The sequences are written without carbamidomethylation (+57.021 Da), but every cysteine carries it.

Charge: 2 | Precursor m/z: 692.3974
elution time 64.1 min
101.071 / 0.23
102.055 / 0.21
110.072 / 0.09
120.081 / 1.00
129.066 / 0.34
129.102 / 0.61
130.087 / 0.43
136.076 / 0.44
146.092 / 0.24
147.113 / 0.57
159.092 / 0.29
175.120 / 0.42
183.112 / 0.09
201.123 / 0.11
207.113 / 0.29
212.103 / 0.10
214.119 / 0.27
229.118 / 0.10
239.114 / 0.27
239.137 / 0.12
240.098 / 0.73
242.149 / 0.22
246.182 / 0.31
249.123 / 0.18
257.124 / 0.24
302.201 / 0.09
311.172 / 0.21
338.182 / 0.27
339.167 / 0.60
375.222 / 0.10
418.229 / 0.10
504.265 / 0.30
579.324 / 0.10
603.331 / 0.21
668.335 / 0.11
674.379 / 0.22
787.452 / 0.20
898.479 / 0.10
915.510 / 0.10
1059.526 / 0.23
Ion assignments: 147.113 = y1 | 246.182 = y2 | 375.222 = y3 | 504.265 = y4 | 603.331 = y5 | 674.379 = y6 | 787.452 = y7 | 915.510 = y8 | 257.124 = b2 | 129.102 = y1-H2O | 130.087 = y1-NH3 | 898.479 = y8-NH3 | 239.114 = b2-H2O | 240.098 = b2-NH3 | 338.182 = b3-H2O | 339.167 = b3-NH3 | 579.324 = b5-H2O | 101.071 = a1 | 201.123 = VE-CO internal | 229.118 = VE internal | 242.149 = LQ internal | 102.055 = Imm-E
Plausible peptides:
1) QQVLQIAVEEVK, 99%
PTMs: none; Monoisotopic mass: 1382.7769 Da; Mass error: +2.4 ppm; Bond coverage: 9 of 11; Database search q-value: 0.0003; Measured neutral mass: 1382.780 Da; Order taken from the database: V3-L4

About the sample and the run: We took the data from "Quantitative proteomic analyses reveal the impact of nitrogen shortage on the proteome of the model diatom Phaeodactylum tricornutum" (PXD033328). Origin (species): Phaeodactylum tricornutum. Proteolysis was carried out with trypsin. Fragment spectra were generated by HCD and measured on Q Exactive HF.